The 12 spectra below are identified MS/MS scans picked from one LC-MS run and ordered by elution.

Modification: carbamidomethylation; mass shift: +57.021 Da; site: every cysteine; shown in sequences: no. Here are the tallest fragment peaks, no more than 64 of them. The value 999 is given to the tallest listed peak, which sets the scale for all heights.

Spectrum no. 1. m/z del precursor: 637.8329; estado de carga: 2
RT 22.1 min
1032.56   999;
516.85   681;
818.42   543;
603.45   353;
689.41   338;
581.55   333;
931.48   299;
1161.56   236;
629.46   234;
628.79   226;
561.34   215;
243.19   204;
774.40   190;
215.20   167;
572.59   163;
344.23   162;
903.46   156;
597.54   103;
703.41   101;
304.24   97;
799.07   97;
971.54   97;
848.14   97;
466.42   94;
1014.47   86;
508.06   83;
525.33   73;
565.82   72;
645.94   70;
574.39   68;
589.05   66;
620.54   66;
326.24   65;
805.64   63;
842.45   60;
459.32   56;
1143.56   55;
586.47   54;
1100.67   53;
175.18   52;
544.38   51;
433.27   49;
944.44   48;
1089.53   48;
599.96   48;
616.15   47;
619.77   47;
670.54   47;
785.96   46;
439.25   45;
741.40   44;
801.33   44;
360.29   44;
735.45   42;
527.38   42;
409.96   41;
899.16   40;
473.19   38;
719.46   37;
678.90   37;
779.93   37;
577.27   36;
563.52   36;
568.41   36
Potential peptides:
1. LETLEKQEER [0.99]
PTMs: none
Monoisotopic mass: 1273.6514 Da
Precursor mass error: -0.1 ppm
Fragment assignments: 175.18 = y(1); 215.20 = a(2); 243.19 = b(2); 304.24 = y(2); 326.24 = b(3)-H2O; 344.23 = b(3); 433.27 = y(3); 439.25 = b(4)-H2O; 466.42 = y(7)(2+); 516.85 = y(8)(2+); 561.34 = y(4); 568.41 = b(5)-H2O; 581.55 = y(9)(2+); 586.47 = b(5); 628.79 = precursor-H2O(2+); 689.41 = y(5); 801.33 = y(6)-NH3; 818.42 = y(6); 842.45 = b(7); 931.48 = y(7); 971.54 = b(8); 1014.47 = y(8)-H2O; 1032.56 = y(8); 1100.67 = b(9); 1143.56 = y(9)-H2O; 1161.56 = y(9)

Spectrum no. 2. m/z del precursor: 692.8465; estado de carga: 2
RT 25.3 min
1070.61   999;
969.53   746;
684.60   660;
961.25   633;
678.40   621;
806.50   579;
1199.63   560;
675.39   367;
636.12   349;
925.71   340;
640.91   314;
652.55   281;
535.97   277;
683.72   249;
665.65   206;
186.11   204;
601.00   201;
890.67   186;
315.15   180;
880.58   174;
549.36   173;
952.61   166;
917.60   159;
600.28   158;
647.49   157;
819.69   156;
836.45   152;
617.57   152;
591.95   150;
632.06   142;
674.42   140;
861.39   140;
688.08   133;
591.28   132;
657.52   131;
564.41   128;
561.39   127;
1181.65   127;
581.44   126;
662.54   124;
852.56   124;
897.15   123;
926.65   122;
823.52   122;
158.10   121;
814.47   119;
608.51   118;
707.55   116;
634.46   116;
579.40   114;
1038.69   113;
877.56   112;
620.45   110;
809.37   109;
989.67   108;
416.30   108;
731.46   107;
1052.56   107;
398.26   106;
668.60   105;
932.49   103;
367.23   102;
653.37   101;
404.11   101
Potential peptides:
1. NAETYKEQVFR [0.99]
PTMs: none
Monoisotopic mass: 1383.6783 Da
Precursor mass error: +0.1 ppm
Fragment assignments: 158.10 = a(2) or y(1)-NH3; 186.11 = b(2); 315.15 = b(3); 398.26 = b(4)-H2O; 416.30 = b(4); 535.97 = y(8)(2+); 549.36 = y(4); 579.40 = b(5); 636.12 = y(10)(2+); 678.40 = y(5); 806.50 = y(6); 836.45 = b(7); 969.53 = y(7); 1052.56 = y(8)-H2O; 1070.61 = y(8); 1181.65 = y(9)-H2O; 1199.63 = y(9)

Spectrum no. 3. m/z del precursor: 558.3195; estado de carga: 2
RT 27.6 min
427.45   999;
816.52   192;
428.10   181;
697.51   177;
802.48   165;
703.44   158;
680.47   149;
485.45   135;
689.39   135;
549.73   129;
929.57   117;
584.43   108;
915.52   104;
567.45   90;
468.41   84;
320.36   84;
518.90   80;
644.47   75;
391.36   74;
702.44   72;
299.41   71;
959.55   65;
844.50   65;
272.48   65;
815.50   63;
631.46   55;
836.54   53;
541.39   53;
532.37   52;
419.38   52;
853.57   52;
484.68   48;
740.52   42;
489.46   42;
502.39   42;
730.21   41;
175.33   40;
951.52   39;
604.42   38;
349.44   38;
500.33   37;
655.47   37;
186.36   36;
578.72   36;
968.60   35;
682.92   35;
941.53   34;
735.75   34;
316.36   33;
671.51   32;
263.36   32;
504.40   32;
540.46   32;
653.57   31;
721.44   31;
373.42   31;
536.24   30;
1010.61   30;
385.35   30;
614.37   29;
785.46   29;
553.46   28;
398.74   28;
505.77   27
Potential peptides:
1. FDGVLVGRPR [0.99]
PTMs: none
Monoisotopic mass: 1114.6247 Da
Precursor mass error: -0.3 ppm
Fragment assignments: 175.33 = y(1); 320.36 = b(3); 391.36 = a(4); 419.38 = b(4); 427.45 = y(8)(2+); 428.10 = y(3); 468.41 = y(4)-NH3; 485.45 = y(4); 532.37 = b(5); 567.45 = y(5)-NH3; 584.43 = y(5); 631.46 = b(6); 680.47 = y(6)-NH3; 697.51 = y(6); 816.52 = a(8); 836.54 = y(8)-NH3; 844.50 = b(8); 853.57 = y(8); 941.53 = b(9); 951.52 = y(9)-NH3; 968.60 = y(9)

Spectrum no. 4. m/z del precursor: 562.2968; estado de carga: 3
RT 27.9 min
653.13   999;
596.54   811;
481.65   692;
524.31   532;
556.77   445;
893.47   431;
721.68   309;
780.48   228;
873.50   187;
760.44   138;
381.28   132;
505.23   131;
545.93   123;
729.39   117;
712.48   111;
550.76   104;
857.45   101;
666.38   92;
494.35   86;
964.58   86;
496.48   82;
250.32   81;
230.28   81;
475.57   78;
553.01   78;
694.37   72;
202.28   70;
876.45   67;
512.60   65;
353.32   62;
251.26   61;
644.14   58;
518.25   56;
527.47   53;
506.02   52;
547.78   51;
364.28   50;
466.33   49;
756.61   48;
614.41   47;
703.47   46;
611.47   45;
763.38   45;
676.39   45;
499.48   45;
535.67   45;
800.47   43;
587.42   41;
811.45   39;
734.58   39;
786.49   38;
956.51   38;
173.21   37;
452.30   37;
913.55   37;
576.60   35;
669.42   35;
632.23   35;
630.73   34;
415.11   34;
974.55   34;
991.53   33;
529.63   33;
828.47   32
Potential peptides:
1. DGAHLTVYVTEARPR [0.99]
PTMs: none
Monoisotopic mass: 1683.8693 Da
Precursor mass error: -0.4 ppm
Fragment assignments: 173.21 = b(2); 250.32 = y(4)(2+); 381.28 = b(4); 481.65 = y(12)(3+); 494.35 = b(5); 496.48 = y(8)(2+); 499.48 = y(4); 505.23 = y(13)(3+); 524.31 = y(14)(3+); 545.93 = y(9)(2+); 556.77 = precursor-H2O(3+); 596.54 = y(10)(2+); 653.13 = y(11)(2+); 694.37 = b(7); 712.48 = y(6)-NH3 or y(12)-H2O(2+); 721.68 = y(12)(2+); 729.39 = y(6); 828.47 = y(7); 857.45 = b(8); 956.51 = b(9); 991.53 = y(8)

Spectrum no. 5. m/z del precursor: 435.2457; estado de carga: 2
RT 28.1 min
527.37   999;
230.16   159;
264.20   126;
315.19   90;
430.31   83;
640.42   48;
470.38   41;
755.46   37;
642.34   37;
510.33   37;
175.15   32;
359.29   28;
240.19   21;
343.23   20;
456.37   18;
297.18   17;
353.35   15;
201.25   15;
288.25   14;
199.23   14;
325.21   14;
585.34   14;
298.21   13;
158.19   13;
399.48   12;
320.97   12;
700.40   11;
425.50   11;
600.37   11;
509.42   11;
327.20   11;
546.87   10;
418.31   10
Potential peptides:
1. GGDLPAALR [0.99]
PTMs: none
Monoisotopic mass: 868.4767 Da
Precursor mass error: +0.2 ppm
Fragment assignments: 175.15 = y(1); 230.16 = b(3); 264.20 = y(5)(2+); 315.19 = a(4); 359.29 = y(3); 430.31 = y(4); 510.33 = y(5)-NH3; 527.37 = y(5); 640.42 = y(6); 755.46 = y(7)

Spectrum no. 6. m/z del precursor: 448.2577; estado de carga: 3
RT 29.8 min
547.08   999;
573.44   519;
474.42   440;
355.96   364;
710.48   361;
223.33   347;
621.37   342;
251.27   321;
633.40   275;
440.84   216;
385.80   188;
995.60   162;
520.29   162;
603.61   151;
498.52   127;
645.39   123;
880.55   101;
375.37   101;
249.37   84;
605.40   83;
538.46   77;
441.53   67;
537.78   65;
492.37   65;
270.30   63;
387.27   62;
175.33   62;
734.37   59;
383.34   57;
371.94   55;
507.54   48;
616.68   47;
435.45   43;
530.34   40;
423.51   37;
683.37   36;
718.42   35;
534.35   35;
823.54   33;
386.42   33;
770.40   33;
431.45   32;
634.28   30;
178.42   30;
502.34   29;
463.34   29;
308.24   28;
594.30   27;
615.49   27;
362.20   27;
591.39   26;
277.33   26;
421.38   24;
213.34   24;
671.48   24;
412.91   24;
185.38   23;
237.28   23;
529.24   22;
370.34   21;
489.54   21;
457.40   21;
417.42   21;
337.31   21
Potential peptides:
1. HLPDGLHVVSLR [0.99]
PTMs: none
Monoisotopic mass: 1341.7517 Da
Precursor mass error: -0.3 ppm
Fragment assignments: 223.33 = a(2) or b(4)-H2O(2+); 251.27 = b(2); 270.30 = y(2)-H2O; 355.96 = y(6)(2+); 375.37 = y(3); 385.80 = b(7)(2+); 440.84 = y(8)(2+); 463.34 = b(4); 474.42 = y(4); 498.52 = y(9)(2+); 502.34 = b(5)-H2O; 520.29 = b(5); 547.08 = y(10)(2+); 573.44 = y(5); 603.61 = y(11)(2+); 605.40 = a(6); 633.40 = b(6); 634.28 = b(6) 13C; 710.48 = y(6); 770.40 = b(7); 823.54 = y(7); 880.55 = y(8); 995.60 = y(9)

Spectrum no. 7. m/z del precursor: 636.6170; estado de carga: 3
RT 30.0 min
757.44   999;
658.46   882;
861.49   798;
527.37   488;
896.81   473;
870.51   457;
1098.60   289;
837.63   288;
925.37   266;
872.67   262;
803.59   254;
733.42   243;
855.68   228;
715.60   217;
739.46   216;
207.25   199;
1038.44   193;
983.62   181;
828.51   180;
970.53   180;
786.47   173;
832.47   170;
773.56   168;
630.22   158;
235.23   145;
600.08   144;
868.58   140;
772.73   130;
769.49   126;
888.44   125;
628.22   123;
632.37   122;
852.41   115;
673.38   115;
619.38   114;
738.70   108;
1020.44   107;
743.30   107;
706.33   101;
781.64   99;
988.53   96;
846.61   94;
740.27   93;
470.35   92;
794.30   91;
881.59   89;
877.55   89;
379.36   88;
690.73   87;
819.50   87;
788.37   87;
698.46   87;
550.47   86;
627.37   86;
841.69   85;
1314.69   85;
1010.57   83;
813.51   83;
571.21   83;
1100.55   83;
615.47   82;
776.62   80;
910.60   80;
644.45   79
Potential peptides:
1. YAEDNGCDLIVMGTHGR [0.99]
PTMs: only the fixed ones
Monoisotopic mass: 1906.8302 Da
Precursor mass error: -0.5 ppm
Fragment assignments: 207.25 = a(2); 235.23 = b(2); 379.36 = y(7)(2+); 470.35 = y(4); 527.37 = y(5); 632.37 = b(6)-H2O; 658.46 = y(6) or y(12)(2+); 715.60 = y(13)(2+); 739.46 = y(7)-H2O; 740.27 = y(7)-H2O 13C; 757.44 = y(7); 837.63 = y(15)(2+); 870.51 = y(8); 925.37 = b(8); 983.62 = y(9); 1020.44 = b(9)-H2O; 1038.44 = b(9); 1098.60 = y(10)

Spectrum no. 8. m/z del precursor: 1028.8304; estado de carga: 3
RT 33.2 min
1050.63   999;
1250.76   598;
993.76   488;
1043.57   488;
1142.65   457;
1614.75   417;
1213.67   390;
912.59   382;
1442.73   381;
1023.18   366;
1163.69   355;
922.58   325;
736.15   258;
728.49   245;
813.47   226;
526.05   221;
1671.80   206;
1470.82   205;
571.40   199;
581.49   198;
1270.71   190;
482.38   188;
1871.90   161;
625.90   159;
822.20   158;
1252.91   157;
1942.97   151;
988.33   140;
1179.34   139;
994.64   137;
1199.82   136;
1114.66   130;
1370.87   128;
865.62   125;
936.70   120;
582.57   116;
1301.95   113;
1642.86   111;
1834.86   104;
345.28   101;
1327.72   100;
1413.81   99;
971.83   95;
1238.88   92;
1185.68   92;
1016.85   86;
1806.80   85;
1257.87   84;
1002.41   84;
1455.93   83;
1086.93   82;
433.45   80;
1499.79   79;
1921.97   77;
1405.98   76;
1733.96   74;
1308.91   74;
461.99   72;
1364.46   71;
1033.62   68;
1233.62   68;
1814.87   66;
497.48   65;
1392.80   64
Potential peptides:
1. MARPDIEVMVAGGDGDGYSIGAGHFVHAVR [0.99]
PTMs: none
Monoisotopic mass: 3083.4706 Da
Precursor mass error: -0.4 ppm
Fragment assignments: 345.28 = y(3); 433.45 = y(7)(2+); 461.99 = y(8)(2+); 482.38 = y(4); 497.48 = y(9)(2+); 526.05 = y(10)(2+); 571.40 = b(5); 581.49 = y(5); 625.90 = y(12)(2+); 728.49 = y(6); 736.15 = y(14)(2+); 813.47 = b(7); 822.20 = y(16)(2+); 865.62 = y(7); 912.59 = b(8); 922.58 = y(8); 936.70 = y(19)(2+); 993.76 = y(9); 994.64 = y(9) 13C; 1023.18 = precursor-H2O(3+); 1033.62 = y(10)-NH3; 1043.57 = b(9); 1050.63 = y(10); 1086.93 = y(22)(2+); 1114.66 = a(10); 1142.65 = b(10); 1163.69 = y(11); 1179.34 = b(24)(2+); 1185.68 = a(11); 1213.67 = b(11); 1233.62 = y(12)-NH3; 1250.76 = y(12); 1252.91 = b(25)(2+); 1257.87 = y(25)(2+); 1270.71 = b(12); 1327.72 = b(13); 1370.87 = b(27)(2+); 1405.98 = b(28)(2+); 1413.81 = y(13); 1442.73 = b(14); 1455.93 = b(29)(2+); 1470.82 = y(14); 1499.79 = b(15); 1614.75 = b(16); 1642.86 = y(16); 1671.80 = b(17); 1814.87 = y(18); 1834.86 = b(18); 1871.90 = y(19); 1921.97 = b(19); 1942.97 = y(20)

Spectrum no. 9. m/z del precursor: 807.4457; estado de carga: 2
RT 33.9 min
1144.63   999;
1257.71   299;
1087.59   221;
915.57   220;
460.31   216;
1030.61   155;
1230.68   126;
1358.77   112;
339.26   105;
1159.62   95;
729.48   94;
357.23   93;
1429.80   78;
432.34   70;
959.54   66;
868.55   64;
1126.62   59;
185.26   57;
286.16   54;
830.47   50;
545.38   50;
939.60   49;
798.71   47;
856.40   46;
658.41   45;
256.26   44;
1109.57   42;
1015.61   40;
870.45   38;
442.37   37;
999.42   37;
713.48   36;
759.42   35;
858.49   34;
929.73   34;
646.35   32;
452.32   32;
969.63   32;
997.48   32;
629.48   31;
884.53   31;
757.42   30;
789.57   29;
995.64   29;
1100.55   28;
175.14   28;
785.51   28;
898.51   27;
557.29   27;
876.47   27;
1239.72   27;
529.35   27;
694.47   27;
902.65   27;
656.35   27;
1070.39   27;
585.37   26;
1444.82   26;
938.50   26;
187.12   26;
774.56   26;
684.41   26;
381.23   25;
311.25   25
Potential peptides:
1. IAATIGGDGEALIGTVR [0.99]
PTMs: none
Monoisotopic mass: 1612.8784 Da
Precursor mass error: -1.0 ppm
Fragment assignments: 175.14 = y(1); 185.26 = b(2); 339.26 = b(4)-H2O; 357.23 = b(4); 432.34 = y(4); 442.37 = a(5); 452.32 = b(5)-H2O; 545.38 = y(5); 629.48 = y(13)(2+); 658.41 = y(6); 729.48 = y(7); 858.49 = y(8); 898.51 = y(9)-NH3; 915.57 = y(9); 938.50 = b(11)-H2O; 1030.61 = y(10); 1087.59 = y(11); 1126.62 = y(12)-H2O; 1144.63 = y(12); 1257.71 = y(13); 1358.77 = y(14); 1429.80 = y(15)

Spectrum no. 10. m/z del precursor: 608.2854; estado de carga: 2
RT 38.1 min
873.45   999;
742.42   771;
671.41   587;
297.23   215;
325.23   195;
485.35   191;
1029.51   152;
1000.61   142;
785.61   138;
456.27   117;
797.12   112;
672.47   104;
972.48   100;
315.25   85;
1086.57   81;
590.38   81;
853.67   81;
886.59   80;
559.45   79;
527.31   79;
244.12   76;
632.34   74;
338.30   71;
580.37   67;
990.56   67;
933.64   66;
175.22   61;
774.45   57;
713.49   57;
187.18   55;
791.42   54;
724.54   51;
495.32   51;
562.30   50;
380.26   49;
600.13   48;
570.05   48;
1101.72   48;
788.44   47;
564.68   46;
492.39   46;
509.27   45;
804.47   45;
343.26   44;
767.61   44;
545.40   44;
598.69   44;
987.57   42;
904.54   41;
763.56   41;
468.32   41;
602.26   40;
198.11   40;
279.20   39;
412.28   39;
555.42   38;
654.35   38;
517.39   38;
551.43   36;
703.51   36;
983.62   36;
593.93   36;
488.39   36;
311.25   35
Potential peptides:
1. EGGVMAWFYR [0.99]
PTMs: none
Monoisotopic mass: 1214.5543 Da
Precursor mass error: +1.6 ppm
Fragment assignments: 175.22 = y(1); 187.18 = b(2); 244.12 = b(3); 315.25 = a(4); 325.23 = b(4)-H2O; 338.30 = y(2); 343.26 = b(4); 456.27 = b(5)-H2O; 468.32 = y(3)-NH3; 485.35 = y(3); 527.31 = b(6)-H2O; 545.40 = b(6); 654.35 = y(4)-NH3; 671.41 = y(4); 672.47 = y(4) 13C; 742.42 = y(5); 873.45 = y(6); 972.48 = y(7); 1029.51 = y(8); 1086.57 = y(9)

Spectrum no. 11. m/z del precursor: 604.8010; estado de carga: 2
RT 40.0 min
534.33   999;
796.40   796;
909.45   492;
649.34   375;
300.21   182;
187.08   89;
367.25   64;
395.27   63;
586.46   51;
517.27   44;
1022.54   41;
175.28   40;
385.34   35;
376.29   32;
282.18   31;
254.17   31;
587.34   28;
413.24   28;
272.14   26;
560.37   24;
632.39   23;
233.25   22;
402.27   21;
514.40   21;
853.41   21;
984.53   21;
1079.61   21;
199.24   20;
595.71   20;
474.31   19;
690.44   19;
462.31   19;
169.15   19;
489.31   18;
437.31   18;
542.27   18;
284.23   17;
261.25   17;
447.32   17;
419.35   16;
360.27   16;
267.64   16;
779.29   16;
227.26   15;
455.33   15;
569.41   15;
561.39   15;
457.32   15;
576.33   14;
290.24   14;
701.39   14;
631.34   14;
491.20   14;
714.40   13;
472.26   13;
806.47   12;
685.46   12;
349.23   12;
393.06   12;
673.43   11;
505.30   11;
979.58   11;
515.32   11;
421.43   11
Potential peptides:
1. EGLLFDPFDR [0.99]
PTMs: none
Monoisotopic mass: 1207.5873 Da
Precursor mass error: +0.1 ppm
Fragment assignments: 175.28 = y(1); 187.08 = b(2); 282.18 = b(3)-H2O; 300.21 = b(3); 385.34 = a(4); 395.27 = b(4)-H2O; 413.24 = b(4); 517.27 = y(4)-NH3; 534.33 = y(4); 560.37 = b(5); 632.39 = y(5)-NH3; 649.34 = y(5); 796.40 = y(6); 909.45 = y(7); 1022.54 = y(8); 1079.61 = y(9)

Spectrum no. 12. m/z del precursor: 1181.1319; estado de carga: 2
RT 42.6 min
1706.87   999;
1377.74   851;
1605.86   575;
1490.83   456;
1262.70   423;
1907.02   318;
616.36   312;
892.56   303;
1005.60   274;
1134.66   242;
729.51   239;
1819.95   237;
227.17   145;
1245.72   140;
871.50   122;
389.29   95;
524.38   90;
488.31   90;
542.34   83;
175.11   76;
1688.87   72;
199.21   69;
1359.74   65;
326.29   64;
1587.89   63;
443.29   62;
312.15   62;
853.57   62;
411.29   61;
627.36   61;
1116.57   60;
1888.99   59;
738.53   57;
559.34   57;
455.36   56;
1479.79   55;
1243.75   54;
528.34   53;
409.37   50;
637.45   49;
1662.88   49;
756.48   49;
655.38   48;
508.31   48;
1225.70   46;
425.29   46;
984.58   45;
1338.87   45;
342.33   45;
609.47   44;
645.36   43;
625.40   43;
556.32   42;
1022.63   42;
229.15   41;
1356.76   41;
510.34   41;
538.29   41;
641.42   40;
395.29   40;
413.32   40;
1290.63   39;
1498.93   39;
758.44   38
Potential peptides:
1. ILVESLTDIDQELYLGAVVDR [0.99]
PTMs: none
Monoisotopic mass: 2360.2475 Da
Precursor mass error: +0.7 ppm
Fragment assignments: 175.11 = y(1); 199.21 = a(2); 227.17 = b(2); 326.29 = b(3); 389.29 = y(3); 455.36 = b(4); 488.31 = y(4); 524.38 = b(5)-H2O; 542.34 = b(5); 559.34 = y(5); 616.36 = y(6); 627.36 = a(6); 637.45 = b(6)-H2O; 655.38 = b(6); 729.51 = y(7); 738.53 = b(7)-H2O; 756.48 = b(7); 853.57 = b(8)-H2O; 871.50 = b(8); 892.56 = y(8); 984.58 = b(9); 1005.60 = y(9); 1116.57 = y(10)-H2O; 1134.66 = y(10); 1245.72 = y(11)-NH3; 1262.70 = y(11); 1356.76 = b(12); 1359.74 = y(12)-H2O; 1377.74 = y(12); 1490.83 = y(13); 1587.89 = y(14)-H2O; 1605.86 = y(14); 1688.87 = y(15)-H2O; 1706.87 = y(15); 1819.95 = y(16); 1888.99 = y(17)-H2O; 1907.02 = y(17)

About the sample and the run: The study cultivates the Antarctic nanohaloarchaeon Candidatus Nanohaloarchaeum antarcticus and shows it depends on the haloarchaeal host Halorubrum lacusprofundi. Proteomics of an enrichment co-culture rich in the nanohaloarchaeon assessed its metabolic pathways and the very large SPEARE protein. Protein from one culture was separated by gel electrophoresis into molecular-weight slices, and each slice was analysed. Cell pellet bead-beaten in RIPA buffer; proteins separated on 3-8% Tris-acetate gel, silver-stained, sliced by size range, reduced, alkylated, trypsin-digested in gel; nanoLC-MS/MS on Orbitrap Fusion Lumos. The sample: run type: fraction series; organism: Candidatus Nanohaloarchaeum antarcticus with Halorubrum lacusprofundi (enrichment co-culture); material: cells (whole cell protein extract); extract: SDS-PAGE gel slice, in-gel trypsin digest; fraction: gel slice below 52 kDa. Proteins were cut into peptides with trypsin. Mass spectrometer: Orbitrap Fusion Lumos. Low-resolution MS/MS; allow 0.5 m/z on fragment masses.